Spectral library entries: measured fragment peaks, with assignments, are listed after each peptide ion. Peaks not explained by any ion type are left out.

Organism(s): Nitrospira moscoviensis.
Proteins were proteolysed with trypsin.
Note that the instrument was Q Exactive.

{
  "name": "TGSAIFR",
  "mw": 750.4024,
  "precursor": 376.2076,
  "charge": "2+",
  "productMz": [74.060,120.080,131.081,175.118,159.076,86.097,435.270,593.338,322.185,506.311,650.361,305.159,316.678,228.097,60.045,158.093,246.107,198.087,141.065,216.098,112.087,632.346,367.202,299.134],
  "I": [100,54,41,40,37,28,20,19,19,14,13,12,9,8,8,7,5,5,4,3,3,3,2,2],
  "annotation": ["a1","imm. F","a2","y1","b2","imm. L/I","y3","y5","y2","y4","y6","y2-NH3","y6-H2O^2","b3-H2O","imm. S","y1-NH3","b3","int. GSA-H2O","b2-H2O","int. GSA","imm. R-NH3","y6-H2O","prec-H2O^2","b4-H2O"]
}
ID confidence: confident, 99%

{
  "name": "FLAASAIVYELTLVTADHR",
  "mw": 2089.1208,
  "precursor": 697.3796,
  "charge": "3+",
  "productMz": [233.164,312.176,261.159,1317.674,912.484,175.118,599.286,811.439,1025.571,1416.741,212.102,332.195,301.150,1154.608,272.159,230.113,185.128,185.164,343.197,293.112,213.159,498.239,157.133,215.138,263.137,187.144,284.195,235.143,392.180,294.166,159.075,371.227,256.164,1300.656,197.127,265.117,254.149,406.197],
  "I": [100,99,49,36,30,28,25,21,20,19,18,18,18,17,13,10,10,10,9,9,9,8,7,7,6,6,5,5,5,5,4,4,4,4,4,4,4,3],
  "annotation": ["a2","y2","b2","y11","y8","y1","y5","y7","y9","y12","int. AAS-H2O","b3","int. AASA","y10","int. SAI","int. AAS","int. LA","int. IV-CO","int. LAAS","int. YE","int. IV","y4","int. LA-CO","int. LT","int. VY","int. LT-CO","int. AIV","int. VY-CO","int. VYE","y2-H2O","int. AS","int. SAIV","int. LAA","y11-NH3","int. LT-H2O","int. YE-CO","int. SAI-H2O","int. YEL"]
}
ID confidence: confident, 99%